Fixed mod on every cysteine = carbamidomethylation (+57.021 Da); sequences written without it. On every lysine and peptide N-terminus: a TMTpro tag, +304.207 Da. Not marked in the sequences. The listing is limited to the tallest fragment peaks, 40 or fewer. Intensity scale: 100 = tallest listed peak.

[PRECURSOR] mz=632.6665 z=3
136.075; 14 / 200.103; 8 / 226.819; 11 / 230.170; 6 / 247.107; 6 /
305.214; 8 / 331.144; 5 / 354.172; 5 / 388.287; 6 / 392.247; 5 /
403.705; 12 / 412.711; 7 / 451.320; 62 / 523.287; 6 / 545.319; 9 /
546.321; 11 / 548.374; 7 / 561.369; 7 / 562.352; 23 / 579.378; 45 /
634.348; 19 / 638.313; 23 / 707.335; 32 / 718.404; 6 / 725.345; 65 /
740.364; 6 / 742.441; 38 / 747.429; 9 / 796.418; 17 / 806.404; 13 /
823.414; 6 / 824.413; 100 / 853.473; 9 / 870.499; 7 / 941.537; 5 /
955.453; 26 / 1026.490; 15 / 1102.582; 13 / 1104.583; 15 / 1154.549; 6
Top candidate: SMDSVMAQYQK
Assignment confidence: firm, 99%
Elemental formula: C69[13C]14H136N16[15N]4O25S2; Calculated mass: 1894.9778 Da; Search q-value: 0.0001
Interpreted peaks: 451.320 = y1, 579.378 = y2, 742.441 = y3, 870.499 = y4, 941.537 = y5, 392.247 = b1, 523.287 = b2, 638.313 = b3, 725.345 = b4, 824.413 = b5, 955.453 = b6, 1026.490 = b7, 1154.549 = b8, 561.369 = y2-H2O, 562.352 = y2-NH3, 853.473 = y4-NH3, 707.335 = b4-H2O, 806.404 = b5-H2O, 796.418 = a5, 200.103 = internal-AQ, 331.144 = internal-MAQ, 136.075 = imm. Y, 305.214 = intact tag

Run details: The digesting enzyme was trypsin. Source instrument: Orbitrap Fusion Lumos.